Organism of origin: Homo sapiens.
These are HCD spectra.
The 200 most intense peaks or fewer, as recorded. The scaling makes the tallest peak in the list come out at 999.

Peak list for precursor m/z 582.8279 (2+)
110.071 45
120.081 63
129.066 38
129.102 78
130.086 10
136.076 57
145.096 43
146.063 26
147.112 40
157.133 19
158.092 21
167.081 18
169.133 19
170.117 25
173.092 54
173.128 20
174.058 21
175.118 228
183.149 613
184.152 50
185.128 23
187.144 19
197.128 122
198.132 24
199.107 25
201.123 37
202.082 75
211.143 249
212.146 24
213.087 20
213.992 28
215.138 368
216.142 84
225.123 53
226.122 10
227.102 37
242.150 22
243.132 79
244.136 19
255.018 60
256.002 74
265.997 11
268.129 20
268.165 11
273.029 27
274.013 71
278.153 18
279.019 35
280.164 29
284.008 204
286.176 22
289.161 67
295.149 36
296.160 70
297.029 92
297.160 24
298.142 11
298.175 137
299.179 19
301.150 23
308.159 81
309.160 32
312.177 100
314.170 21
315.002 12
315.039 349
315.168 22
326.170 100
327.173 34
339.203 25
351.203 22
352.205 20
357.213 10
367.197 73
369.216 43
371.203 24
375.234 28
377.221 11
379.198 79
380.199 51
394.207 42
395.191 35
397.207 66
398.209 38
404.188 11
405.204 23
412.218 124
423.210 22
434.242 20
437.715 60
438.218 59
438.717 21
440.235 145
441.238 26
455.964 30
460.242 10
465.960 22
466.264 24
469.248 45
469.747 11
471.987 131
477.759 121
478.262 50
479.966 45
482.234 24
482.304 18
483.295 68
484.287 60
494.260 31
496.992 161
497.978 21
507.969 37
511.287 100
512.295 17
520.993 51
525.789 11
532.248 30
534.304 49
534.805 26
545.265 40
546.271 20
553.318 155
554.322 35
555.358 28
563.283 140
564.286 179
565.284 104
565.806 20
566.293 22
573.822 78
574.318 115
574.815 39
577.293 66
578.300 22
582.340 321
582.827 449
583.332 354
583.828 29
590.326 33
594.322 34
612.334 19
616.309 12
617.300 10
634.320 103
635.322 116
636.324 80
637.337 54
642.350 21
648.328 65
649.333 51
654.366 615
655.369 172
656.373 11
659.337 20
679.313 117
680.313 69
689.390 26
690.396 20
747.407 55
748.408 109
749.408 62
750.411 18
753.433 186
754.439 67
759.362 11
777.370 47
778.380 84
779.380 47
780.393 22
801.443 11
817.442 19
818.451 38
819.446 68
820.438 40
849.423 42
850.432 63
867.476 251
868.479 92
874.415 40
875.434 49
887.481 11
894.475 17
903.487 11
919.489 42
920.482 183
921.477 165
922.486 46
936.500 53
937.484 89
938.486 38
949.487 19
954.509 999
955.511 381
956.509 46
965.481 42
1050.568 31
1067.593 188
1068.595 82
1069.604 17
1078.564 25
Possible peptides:
- PLSNVTIQHR [high]
Mods: none
Share of listed intensity explained: 54%
Cleavages seen: 9 of 9
Protein's organism: Homo sapiens
Explained peaks: immonium H 110.07, y1-NH3 158.09, LS-CO internal 173.13, y1 175.12, a2 183.15, a2 isotope 184.15, TI-CO internal 187.14, TI-H2O internal 197.13, TI-H2O internal isotope 198.13, LS internal 201.12, SN internal 202.08, b2 211.14, b2 isotope 212.15, TI internal 215.14, TI internal isotope 216.14, IQ internal 242.15, b3-H2O 280.16, y2-NH3 295.15, b3 298.18, b3 isotope 299.18, SNV internal 301.15, y2 312.18, LSN internal 315.17, y6++ 377.22, b4-H2O 394.21, b4-NH3 395.19, b4 412.22, y3-NH3 423.21, y7++ 434.24, y3 440.24, y3 isotope 441.24, y8-NH3++ 469.25, y8-NH3++ isotope 469.75, y8++ 477.76, y8++ isotope 478.26, b5-NH3 494.26, b5 511.29, b5 isotope 512.30, y9-NH3++ 525.79, y9++ 534.30, y9++ isotope 534.81, y4 553.32, y4 isotope 554.32, p-H2O++ 573.82, p-NH3++ 574.32, p-NH3++ isotope 574.82, p++ 582.83, p++ isotope 583.33, p++ 2nd isotope 583.83, b6-H2O 594.32, b6 612.33, y5-NH3 637.34, y5 654.37, y5 isotope 655.37, y5 2nd isotope 656.37, y6 753.43, y6 isotope 754.44, y7 867.48, y7 isotope 868.48, y8-H2O 936.50, y8-NH3 937.48, y8-NH3 isotope 938.49, y8 954.51, y8 isotope 955.51, y8 2nd isotope 956.51, y9-NH3 1050.57, y9 1067.59, y9 isotope 1068.60, y9 2nd isotope 1069.60